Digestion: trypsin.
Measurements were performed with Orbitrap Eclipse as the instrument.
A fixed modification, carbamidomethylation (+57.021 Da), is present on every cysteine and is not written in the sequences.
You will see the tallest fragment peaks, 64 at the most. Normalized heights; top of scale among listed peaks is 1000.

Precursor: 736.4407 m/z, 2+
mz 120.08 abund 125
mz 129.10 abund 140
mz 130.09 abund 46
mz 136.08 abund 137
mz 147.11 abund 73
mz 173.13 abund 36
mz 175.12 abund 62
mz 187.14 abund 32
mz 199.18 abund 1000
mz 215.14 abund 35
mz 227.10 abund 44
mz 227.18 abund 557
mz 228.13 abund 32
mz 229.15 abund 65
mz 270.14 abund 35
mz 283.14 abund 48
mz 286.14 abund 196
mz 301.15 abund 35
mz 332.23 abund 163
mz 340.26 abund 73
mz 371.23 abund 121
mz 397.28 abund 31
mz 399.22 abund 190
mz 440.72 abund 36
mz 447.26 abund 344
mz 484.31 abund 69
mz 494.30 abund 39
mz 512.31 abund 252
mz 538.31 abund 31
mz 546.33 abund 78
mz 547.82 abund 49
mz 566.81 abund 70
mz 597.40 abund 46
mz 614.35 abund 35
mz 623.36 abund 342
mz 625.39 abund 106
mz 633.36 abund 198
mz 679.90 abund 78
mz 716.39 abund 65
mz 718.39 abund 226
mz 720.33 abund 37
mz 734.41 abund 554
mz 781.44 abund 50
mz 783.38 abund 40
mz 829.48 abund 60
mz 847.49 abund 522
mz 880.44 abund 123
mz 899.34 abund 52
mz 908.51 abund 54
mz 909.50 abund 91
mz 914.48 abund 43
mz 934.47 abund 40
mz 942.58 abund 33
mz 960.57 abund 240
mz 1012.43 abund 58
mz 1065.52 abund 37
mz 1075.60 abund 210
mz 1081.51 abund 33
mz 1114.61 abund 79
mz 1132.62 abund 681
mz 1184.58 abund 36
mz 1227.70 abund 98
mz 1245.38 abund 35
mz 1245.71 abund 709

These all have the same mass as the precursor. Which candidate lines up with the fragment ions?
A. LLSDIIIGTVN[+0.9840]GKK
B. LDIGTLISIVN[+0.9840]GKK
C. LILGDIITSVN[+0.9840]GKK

Option C. Series b and y, matched ions: 8 for A, 6 for B and 20 for C.

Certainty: 0.99
Peaks accounted for: {"147.11": "y1+", "332.23": "y3+", "447.26": "y4+", "546.33": "y5+", "633.36": "y6+", "734.41": "y7+", "847.49": "y8+", "960.57": "y9+", "1075.60": "y10+", "538.31": "y10++", "1132.62": "y11+", "566.81": "y11++", "1245.71": "y12+", "623.36": "y12++", "679.90": "y13++", "227.18": "b2+", "340.26": "b3+", "397.28": "b4+", "512.31": "b5+", "625.39": "b6+", "129.10": "y1-H2O+", "130.09": "y1-NH3+", "716.39": "y7-H2O+", "829.48": "y8-H2O+", "1114.61": "y11-H2O+", "1227.70": "y12-H2O+", "614.35": "y12-H2O++", "494.30": "b5-H2O+", "199.18": "a2+", "484.31": "a5+", "597.40": "a6+", "187.14": "int. IT-CO", "215.14": "int. IT", "286.14": "int. LGD", "301.15": "int. N[+0.9840]GK", "399.22": "int. ILGD"}